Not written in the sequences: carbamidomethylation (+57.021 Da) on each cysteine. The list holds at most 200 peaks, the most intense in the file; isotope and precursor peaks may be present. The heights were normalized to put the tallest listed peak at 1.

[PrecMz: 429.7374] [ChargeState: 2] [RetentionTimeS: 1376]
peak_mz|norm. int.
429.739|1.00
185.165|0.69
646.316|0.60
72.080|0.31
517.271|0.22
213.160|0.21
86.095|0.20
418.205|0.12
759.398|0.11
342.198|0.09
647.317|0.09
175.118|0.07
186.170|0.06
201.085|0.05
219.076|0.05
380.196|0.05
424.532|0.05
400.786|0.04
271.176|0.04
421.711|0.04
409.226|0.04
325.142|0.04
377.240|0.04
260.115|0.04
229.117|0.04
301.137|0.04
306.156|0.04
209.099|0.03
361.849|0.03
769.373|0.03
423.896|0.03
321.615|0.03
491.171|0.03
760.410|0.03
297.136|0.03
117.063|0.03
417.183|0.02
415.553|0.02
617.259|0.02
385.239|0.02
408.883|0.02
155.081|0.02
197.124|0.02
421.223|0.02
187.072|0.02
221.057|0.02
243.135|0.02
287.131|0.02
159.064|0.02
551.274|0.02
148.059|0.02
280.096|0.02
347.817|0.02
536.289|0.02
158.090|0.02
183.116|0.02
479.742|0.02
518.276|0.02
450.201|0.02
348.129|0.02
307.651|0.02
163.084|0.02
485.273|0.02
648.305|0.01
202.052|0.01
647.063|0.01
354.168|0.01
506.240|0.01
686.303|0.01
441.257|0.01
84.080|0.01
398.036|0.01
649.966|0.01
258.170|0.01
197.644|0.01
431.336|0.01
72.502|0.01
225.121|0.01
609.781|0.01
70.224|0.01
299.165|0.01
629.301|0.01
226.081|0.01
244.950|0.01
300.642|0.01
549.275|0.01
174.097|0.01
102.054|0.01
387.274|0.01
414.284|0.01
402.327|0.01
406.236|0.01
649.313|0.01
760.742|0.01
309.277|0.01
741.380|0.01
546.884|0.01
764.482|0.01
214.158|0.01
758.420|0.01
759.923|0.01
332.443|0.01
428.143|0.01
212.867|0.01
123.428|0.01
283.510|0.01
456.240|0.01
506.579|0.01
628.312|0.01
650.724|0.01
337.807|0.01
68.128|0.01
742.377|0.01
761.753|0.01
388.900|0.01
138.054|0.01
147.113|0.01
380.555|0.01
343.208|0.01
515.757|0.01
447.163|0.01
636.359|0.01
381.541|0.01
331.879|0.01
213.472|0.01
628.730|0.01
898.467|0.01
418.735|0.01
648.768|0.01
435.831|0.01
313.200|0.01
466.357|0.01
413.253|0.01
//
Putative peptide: VLEVNER
ID confidence: probable, 95%
Modified residues: none
Calculated monoisotopic mass: 857.4607 Da
Precursor error: -0.5 ppm
Cleavages seen: 5 of 6
Source protein: Elongation factor 1-alpha (tef1A, I3R1H3)
Location: 415-421
Measured neutral mass: 857.460 Da
Order not shown by the fragments: N5-E6
Fragment assignments:
429.739,prec++
185.165,a2
646.316,y5
72.080,immonium V
517.271,y4
213.160,b2
86.095,immonium L/I
418.205,y3
759.398,y6
342.198,b3
647.317,y5 13C
175.118,y1
186.170,a2 13C
380.196,y6++
229.117,int EV
421.223,prec-NH3++
243.135,int LE
287.131,y2-NH3
158.090,y1-NH3
518.276,y4 13C
225.121,int LE-H2O
102.054,immonium E
741.380,y6-H2O
628.312,y5-H2O
742.377,y6-H2O 13C

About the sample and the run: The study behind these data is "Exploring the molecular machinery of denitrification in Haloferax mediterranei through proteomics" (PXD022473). The biological source of the sample is Haloferax mediterranei ATCC 33500. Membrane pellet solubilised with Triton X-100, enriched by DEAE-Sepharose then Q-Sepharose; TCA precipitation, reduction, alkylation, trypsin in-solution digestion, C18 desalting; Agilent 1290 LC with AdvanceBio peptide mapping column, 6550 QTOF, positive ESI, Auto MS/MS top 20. Digestion was done with trypsin. Fragmentation used: CID.